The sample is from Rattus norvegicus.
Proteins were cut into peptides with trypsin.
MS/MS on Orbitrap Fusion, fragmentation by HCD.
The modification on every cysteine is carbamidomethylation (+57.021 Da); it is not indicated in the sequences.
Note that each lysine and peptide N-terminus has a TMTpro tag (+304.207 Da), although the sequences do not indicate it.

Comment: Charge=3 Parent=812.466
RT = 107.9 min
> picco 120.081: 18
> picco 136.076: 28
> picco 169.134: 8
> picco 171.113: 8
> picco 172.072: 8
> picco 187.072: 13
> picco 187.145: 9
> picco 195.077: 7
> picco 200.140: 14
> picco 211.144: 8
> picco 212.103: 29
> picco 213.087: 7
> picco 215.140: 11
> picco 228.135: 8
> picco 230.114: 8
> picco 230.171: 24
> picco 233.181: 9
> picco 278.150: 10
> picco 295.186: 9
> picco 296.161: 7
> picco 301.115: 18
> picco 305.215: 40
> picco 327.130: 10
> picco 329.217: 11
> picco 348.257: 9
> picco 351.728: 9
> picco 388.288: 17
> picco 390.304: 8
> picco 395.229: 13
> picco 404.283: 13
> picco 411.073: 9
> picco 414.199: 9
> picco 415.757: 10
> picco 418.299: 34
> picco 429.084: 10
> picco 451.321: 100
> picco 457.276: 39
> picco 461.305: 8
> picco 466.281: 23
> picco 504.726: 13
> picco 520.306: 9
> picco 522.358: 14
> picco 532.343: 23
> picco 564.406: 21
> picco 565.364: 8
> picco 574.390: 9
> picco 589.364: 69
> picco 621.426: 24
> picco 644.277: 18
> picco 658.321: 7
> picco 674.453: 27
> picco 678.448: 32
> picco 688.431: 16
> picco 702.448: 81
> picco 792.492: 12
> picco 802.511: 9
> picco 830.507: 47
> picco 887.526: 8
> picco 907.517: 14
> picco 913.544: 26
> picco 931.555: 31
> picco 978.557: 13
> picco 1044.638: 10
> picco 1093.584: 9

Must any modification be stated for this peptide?
The answer is no.

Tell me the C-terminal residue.
K, lysine.

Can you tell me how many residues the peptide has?
18 residues.

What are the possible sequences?
LNGLQTLGENIADNGGLK [high, 99%]

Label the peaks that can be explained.
171.11 = int GL, 172.07 = int NG, 187.07 = int GE, 187.15 = int TL-CO, 200.14 = int NI-CO, 212.10 = int QT-H2O, 215.14 = int TL, 228.14 = int NI, 230.11 = int QT, 301.12 = int GEN, 305.22 = tag ion, 390.30 = a1+, 414.20 = int LGEN, 418.30 = b1+, 451.32 = y1+, 532.34 = b2+, 564.41 = y2+, 589.36 = b3+, 621.43 = y3+, 674.45 = a4+, 678.45 = y4+, 702.45 = b4+, 792.49 = y5+, 802.51 = a5+, 830.51 = b5+, 907.52 = y6+, 913.54 = b6-H2O+, 931.56 = b6+, 978.56 = y7+, 1044.64 = b7+

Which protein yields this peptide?
endothelin-converting enzyme 1 (Ece2, A0A8I6ATJ1), residues 732 to 749.